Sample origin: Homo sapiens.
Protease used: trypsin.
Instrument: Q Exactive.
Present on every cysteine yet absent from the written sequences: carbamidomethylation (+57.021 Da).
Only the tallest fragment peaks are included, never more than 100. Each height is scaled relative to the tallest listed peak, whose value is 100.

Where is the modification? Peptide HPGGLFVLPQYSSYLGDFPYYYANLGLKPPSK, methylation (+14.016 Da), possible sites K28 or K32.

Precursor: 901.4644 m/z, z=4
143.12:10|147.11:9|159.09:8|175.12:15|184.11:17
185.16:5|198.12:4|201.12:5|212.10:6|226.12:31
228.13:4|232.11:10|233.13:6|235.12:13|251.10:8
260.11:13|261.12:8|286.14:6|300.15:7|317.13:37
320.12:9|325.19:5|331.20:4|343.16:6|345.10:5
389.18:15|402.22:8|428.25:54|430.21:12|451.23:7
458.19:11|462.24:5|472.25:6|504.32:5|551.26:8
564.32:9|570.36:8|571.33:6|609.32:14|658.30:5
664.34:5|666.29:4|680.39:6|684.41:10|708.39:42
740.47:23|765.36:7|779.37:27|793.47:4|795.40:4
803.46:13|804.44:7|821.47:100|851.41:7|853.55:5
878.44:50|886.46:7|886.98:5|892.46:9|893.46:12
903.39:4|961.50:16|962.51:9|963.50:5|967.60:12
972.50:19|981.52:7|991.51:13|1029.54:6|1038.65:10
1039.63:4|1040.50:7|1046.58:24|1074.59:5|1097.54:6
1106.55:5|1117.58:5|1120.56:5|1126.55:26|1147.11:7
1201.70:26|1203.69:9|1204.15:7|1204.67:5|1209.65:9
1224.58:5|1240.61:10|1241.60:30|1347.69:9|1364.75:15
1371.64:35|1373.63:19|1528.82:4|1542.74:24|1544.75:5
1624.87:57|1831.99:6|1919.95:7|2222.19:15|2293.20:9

The modification lies on K28, hence HPGGLFVLPQYSSYLGDFPYYYANLGLK(me)PPSK. When tested against y(1)+ at 147.11, y(3)+ at 331.20 and y(4)+ at 428.25, the placement at K28 holds and the placement at K32 does not.

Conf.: fairly confident
What each peak is:
  147.11 y(1)+
  212.10 internal PGG
  228.13 internal GGL
  235.12 b(2)+
  286.14 internal LGD
  320.12 internal GDF
  325.19 internal PGGL
  331.20 y(3)+
  389.18 internal PQY
  428.25 y(4)+
  462.24 b(5)+
  472.25 internal PGGLF
  570.36 y(5)+
  571.33 internal PGGLFV
  609.32 b(6)+
  680.39 a(7)+
  708.39 b(7)+
  740.47 y(7)+
  793.47 a(8)+
  803.46 b(8)-H2O+
  821.47 b(8)+
  853.55 y(8)+
  886.46 y(15)++
  963.50 y(17)-H2O++
  967.60 y(9)+
  972.50 y(17)++
  1029.54 b(10)-NH3+
  1038.65 y(10)+
  1046.58 b(10)+
  1201.70 y(11)+
  1209.65 b(11)+
  1364.75 y(12)+
  1624.87 y(14)+